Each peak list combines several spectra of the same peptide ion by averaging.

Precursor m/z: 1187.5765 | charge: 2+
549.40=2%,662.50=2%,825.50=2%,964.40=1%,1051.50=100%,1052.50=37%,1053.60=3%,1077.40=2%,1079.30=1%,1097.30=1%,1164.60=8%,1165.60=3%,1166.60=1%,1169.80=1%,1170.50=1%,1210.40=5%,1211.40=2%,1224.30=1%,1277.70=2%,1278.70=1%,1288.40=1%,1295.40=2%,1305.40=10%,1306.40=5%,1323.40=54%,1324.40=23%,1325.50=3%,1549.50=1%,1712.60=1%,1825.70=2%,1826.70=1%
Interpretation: VFIM(+15.99)DNCEELIPEYLNFIR
Confidence in the match: highly likely
Calculated monoisotopic mass: 2373.1385 Da | Explained intensity: 87% | Organism: Rattus norvegicus
Annotation:
  825.50 y6
  1051.50 y8
  1164.60 y9
  1210.40 b10
  1323.40 b11
  1305.40 b11-H2O
  1052.50 y8 isotope
  1165.60 y9 isotope
  1211.40 b10 isotope
  1324.40 b11 isotope

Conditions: The sample was prepared from Rattus norvegicus. Fragmentation: CID. Expect fragment mass errors of up to 0.5 m/z.